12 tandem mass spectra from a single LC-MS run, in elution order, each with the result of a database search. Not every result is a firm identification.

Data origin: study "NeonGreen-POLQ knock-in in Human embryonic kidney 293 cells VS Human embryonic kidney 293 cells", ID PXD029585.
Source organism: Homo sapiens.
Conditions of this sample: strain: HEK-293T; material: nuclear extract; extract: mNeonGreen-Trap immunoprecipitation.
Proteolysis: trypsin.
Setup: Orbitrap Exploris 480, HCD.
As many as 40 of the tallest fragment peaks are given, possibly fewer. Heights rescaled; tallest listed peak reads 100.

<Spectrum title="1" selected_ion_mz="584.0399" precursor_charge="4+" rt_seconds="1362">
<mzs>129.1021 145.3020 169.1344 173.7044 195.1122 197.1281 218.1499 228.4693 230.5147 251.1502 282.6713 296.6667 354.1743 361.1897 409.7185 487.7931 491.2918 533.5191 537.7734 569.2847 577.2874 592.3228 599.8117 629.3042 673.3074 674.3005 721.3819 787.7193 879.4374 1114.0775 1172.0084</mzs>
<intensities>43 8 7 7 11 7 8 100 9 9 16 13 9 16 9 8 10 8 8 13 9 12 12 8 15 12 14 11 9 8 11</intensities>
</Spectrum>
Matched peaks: y2 +AK at 218.1499, y12++ at 673.3074, b5 at 592.3228, b5++ at 296.6667, b6 +E at 721.3819, b6++ at 361.1897, b7++ +P at 409.7185, y1-H2O at 129.1021
Top hit: QRVAHEPVAPPEDKESESEAK [90%]
Molecular formula: C98H157N29O37; Bonds covered: 5 of 20; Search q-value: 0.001; Protein match: Phosphatidate cytidylyltransferase 2 (CDS2, O95674); Taxon: Homo sapiens; Observed mass: 2332.130 Da

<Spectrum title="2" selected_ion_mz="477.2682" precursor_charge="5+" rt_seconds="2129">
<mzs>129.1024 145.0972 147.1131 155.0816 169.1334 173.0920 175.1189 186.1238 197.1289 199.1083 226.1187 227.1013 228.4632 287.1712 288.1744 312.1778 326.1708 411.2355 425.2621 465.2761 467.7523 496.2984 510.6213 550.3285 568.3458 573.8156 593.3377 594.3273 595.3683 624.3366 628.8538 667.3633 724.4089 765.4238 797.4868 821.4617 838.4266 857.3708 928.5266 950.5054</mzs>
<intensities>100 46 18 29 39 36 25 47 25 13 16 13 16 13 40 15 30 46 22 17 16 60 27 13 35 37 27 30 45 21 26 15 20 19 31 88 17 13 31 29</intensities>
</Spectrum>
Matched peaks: y1 +K at 147.1131, y6 at 568.3458, y12++ at 667.3633, y14++ +PV at 765.4238, y14+++ at 510.6213, y1-H2O at 129.1024, y2-H2O at 186.1238, y11-NH3++ at 594.3273
Top hit: AQKLPDLSPVENKEHKPGPIGK [60%]
Observed mass: 2381.305 Da

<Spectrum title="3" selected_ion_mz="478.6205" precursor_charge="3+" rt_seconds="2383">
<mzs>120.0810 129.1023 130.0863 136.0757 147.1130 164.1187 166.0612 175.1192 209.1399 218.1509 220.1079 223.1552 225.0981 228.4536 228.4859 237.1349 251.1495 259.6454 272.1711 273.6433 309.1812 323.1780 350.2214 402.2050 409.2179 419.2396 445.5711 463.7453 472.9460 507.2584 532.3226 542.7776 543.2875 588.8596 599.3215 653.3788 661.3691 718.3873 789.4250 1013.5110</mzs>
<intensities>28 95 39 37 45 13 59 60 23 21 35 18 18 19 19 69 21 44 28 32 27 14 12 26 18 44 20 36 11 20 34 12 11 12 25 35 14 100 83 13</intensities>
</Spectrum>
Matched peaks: y1 +K at 147.1130, y2 +A at 218.1509, y9++ at 532.3226, y10++ +I at 588.8596, y11++ +E at 653.3788, y1-H2O at 129.1023, y1-NH3 at 130.0863, precursor-NH3+++ at 472.9460, Imm-Y at 136.0757
Top hit: KEINRVLYSLAK [90%]
Molecular formula: C65H112N18O18; Bonds covered: 5 of 11; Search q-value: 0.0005; Protein match: Double-stranded RNA-specific adenosine deaminase (ADAR, P55265); Taxon: Homo sapiens; Observed mass: 1432.840 Da

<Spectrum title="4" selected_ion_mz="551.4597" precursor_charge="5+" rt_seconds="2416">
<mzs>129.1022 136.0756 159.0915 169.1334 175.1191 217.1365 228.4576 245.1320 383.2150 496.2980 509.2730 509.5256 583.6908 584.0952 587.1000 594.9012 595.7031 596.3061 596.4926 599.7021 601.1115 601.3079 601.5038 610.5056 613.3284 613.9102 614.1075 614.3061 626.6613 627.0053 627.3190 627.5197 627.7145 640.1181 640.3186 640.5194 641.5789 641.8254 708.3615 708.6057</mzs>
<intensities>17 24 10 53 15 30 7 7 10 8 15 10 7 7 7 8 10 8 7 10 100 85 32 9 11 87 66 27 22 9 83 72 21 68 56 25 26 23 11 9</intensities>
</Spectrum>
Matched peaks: y1 +R at 175.1191, y3 +HA at 383.2150, y4 +L at 496.2980, Imm-W at 159.0915
Top hit: ICEGSEDKERPDQTNPSANWLHAR [60%]
Observed mass: 2752.262 Da

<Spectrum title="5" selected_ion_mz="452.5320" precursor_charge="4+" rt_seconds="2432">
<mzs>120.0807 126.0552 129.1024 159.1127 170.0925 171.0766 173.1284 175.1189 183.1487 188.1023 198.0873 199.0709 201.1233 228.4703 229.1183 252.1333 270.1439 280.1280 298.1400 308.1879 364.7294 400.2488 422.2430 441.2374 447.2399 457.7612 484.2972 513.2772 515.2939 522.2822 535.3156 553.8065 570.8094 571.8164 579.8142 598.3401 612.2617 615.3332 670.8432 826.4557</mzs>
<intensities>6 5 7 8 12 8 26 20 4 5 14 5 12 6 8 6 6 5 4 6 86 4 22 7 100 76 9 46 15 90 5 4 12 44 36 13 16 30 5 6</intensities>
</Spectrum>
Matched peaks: y9++ at 535.3156, b2++ +KK at 129.1024
Top hit: KKPSVVVPLEVIKENK [60%]
Observed mass: 1806.099 Da

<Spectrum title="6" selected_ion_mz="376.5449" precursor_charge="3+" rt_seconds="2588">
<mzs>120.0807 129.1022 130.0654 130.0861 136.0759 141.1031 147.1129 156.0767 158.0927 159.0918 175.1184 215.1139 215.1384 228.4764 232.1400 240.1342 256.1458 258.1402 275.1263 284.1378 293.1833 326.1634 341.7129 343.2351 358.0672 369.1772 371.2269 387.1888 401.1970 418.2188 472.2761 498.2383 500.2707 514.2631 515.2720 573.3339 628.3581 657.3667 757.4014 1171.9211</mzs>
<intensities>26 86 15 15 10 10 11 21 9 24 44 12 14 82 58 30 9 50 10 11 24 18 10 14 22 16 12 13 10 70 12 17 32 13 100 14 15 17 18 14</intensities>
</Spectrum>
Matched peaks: y1 +R at 175.1184, y2 +G at 232.1400, y3 +W at 418.2188, y4 +P at 515.2720, y4++ at 258.1402, y5 +L at 628.3581, y6 +E at 757.4014, b3 +LEK at 371.2269, b4 +E at 500.2707, y1-NH3 at 158.0927, y2-NH3 at 215.1139, y3-NH3 at 401.1970, a2 at 215.1384, a3 at 343.2351, a4 at 472.2761, internal PW-CO at 256.1458, internal PW at 284.1378, internal EKE-H2O at 369.1772, internal EKE at 387.1888, Imm-W at 159.0918
Top hit: LEKELPWGR [99%]
Molecular formula: C52H82N14O14; Bonds covered: 6 of 8; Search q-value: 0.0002; Protein match: Zinc finger and SCAN domain-containing protein 25 (ZSCAN25, Q6NSZ9); Taxon: Homo sapiens; Observed mass: 1126.613 Da

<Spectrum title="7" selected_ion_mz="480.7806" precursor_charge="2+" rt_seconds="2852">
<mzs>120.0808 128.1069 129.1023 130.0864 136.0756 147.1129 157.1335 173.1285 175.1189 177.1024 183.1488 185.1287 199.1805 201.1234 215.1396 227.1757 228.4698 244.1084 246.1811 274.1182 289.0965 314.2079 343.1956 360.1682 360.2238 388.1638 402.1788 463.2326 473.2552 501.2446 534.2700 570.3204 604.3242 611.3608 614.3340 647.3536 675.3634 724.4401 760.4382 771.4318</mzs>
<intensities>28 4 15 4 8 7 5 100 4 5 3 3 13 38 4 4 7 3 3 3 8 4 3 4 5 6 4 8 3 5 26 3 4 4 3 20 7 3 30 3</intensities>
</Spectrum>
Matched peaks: y1 +K at 147.1129, y2 +V at 246.1811, y3 +N at 360.2238, y4 +C at 463.2326, y5 +A at 534.2700, y6 +I at 647.3536, y7 +L at 760.4382, b2 +TV at 201.1234, b3 +L at 314.2079, y1-H2O at 129.1023, y1-NH3 at 130.0864, y3-NH3 at 343.1956, a2 at 173.1285, internal IA-CO at 157.1335, internal IA at 185.1287, internal LI-CO at 199.1805, internal LI at 227.1757, internal ACN at 289.0965, internal ACNV at 388.1638, internal IACN at 402.1788
Top hit: TVLIACNVK [99%]
Molecular formula: C42H77N11O12S; Bonds covered: 7 of 8; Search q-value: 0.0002; Protein match: DNA replication licensing factor MCM3 (MCM3, P25205); Taxon: Homo sapiens; Observed mass: 959.547 Da

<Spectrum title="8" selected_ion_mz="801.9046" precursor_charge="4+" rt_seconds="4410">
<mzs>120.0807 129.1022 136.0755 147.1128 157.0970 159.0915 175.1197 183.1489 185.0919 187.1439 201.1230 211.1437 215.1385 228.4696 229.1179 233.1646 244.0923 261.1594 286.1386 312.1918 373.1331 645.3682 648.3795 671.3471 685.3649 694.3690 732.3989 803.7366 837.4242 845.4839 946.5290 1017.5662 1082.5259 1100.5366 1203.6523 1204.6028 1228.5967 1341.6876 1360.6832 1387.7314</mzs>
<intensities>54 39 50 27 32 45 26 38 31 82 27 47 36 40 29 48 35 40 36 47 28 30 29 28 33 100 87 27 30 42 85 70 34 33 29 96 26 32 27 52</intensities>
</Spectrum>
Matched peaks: y1 +K at 147.1128, y9 at 1082.5259, y20++ at 1204.6028, b2 +ID at 229.1179, b3 +G at 286.1386, b22+++ at 803.7366, y1-H2O at 129.1022, a2 at 201.1230, internal DGA at 244.0923, internal PLT at 312.1918, internal DGAE at 373.1331, Imm-F at 120.0807, Imm-W at 159.0915
Top hit: IDGAEPLTPEETEEKEKLLTQGFTNWTK [60%]
Observed mass: 3203.589 Da

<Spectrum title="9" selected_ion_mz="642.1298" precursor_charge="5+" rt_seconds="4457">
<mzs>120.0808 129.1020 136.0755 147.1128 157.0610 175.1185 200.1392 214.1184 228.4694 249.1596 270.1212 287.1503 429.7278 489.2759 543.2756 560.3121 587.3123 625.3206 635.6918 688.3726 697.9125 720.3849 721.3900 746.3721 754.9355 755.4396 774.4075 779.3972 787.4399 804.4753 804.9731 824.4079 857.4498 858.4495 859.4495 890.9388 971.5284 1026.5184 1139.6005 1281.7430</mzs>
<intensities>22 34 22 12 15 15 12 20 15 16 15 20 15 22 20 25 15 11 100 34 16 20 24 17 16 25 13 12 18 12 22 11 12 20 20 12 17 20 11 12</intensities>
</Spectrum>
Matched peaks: y1 +R at 175.1185, y15++ at 890.9388, y19+++ at 746.3721, y20+++ +V at 779.3972, b18-H2O++ at 858.4495, a3 at 200.1392, Imm-F at 120.0808
Top hit: LGGGSGESILVSQLQHGLTLEFEHSDSPRR [60%]
Observed mass: 3205.613 Da

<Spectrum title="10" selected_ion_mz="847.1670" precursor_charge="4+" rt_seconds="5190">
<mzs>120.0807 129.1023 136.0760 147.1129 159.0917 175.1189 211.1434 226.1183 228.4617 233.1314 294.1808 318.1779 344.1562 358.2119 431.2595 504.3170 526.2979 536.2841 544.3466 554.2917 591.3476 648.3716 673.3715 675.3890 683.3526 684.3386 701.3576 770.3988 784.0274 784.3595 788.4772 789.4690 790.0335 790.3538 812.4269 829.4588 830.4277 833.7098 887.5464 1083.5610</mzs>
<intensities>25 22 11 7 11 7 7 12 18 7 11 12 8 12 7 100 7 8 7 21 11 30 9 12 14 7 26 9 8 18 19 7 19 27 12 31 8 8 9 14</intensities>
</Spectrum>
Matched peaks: y1 +K at 147.1129, y3 +GN at 318.1779, y4 +I at 431.2595, y5 +L at 544.3466, y6 +M at 675.3890, y7 +I at 788.4772, y8 +V at 887.5464, b20+++ at 790.0335, b21+++ +M at 833.7098, y1-H2O at 129.1023, y14-H2O++ at 770.3988, Imm-F at 120.0807, Imm-W at 159.0917
Top hit: DTFNHLTTWLEDARQHSNSNMVIMLIGNK [90%]
Molecular formula: C146H229N43O46S2; Bonds covered: 8 of 28; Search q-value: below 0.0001; Protein match: Ras-related protein Rab-2A (RAB2A, P61019); Taxon: Homo sapiens; Observed mass: 3384.639 Da

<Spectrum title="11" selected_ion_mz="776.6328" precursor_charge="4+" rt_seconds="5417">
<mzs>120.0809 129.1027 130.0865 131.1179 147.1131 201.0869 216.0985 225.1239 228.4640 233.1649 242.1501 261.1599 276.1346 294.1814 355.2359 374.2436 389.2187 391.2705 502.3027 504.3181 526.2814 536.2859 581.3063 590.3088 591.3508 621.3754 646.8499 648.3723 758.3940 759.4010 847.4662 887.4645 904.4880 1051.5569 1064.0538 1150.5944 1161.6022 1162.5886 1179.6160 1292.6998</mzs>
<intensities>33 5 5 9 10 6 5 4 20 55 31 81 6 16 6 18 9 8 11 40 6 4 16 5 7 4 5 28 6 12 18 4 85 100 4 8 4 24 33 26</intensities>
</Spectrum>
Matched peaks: y20++ at 1150.5944, b2 +TN at 216.0985, Imm-F at 120.0809
Top hit: TNTLDMQSSGFDALLHEIQEIRETQAR [60%]
Observed mass: 3102.502 Da

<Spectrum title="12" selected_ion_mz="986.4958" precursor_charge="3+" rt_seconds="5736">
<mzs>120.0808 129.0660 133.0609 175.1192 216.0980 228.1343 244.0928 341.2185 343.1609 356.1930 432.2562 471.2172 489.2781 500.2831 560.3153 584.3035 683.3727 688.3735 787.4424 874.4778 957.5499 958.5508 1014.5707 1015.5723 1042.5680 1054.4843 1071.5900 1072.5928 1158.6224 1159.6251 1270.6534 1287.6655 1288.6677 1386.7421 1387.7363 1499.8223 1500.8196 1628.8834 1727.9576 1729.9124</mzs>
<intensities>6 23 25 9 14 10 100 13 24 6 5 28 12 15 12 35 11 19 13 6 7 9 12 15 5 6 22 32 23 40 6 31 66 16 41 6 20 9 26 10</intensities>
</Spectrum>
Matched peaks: y5 at 500.2831, y9 at 1054.4843, b9 at 874.4778, b11 +PA at 1042.5680, a11 at 1014.5707, Imm-F at 120.0808
Top hit: LTGAPHTPVPAPDFLFEIEYFDPANAK [60%]
Observed mass: 2956.466 Da